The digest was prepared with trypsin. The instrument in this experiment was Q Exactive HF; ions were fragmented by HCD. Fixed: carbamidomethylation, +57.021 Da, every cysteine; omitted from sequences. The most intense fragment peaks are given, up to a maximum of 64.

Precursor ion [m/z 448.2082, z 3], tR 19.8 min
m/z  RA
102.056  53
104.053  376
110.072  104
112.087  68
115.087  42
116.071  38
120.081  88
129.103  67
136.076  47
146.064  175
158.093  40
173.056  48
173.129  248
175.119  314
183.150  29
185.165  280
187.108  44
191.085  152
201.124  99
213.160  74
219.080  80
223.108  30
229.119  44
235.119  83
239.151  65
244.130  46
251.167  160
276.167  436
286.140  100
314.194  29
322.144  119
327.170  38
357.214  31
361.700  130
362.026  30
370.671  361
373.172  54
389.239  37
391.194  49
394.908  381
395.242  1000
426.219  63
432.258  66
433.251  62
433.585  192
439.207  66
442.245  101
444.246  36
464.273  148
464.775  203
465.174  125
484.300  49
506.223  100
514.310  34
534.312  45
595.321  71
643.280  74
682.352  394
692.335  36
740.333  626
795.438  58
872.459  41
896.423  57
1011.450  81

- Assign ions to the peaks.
  104.053 = imm(M) | 110.072 = imm(H) | 112.087 = imm(R-NH3) | 158.093 = y1-NH3 | 175.119 = y1 | 191.085 = a2 | 219.080 = b2 | 276.167 = y2 | 286.140 = int(IDG) | 322.144 = y5^2 | 370.671 = y6^2 | 373.172 = int(SIDG) | 391.194 = y3 | 465.174 = int(PHDD) | 506.223 = y4 | 643.280 = y5 | 740.333 = y6 | 896.423 = y8 | 1011.450 = y9

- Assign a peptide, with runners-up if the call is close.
  * MSIDGVPHDDTR	0.99

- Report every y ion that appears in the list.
  y1, y2, y3, y4, y5, y6, y8 and y9.

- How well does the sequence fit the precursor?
  The error is +3.3 ppm relative to the theoretical m/z of 448.2067.